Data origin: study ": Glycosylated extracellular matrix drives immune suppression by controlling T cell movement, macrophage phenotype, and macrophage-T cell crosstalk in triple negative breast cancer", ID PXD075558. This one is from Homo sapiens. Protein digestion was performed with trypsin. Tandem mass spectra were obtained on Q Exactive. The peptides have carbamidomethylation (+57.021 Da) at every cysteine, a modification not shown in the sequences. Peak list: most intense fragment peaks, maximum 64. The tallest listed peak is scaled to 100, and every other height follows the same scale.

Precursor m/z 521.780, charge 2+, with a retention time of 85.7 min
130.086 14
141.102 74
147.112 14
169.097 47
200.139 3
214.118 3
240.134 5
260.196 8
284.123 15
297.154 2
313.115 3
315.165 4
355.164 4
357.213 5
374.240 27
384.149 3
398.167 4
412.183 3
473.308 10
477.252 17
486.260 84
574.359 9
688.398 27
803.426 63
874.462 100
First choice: unassigned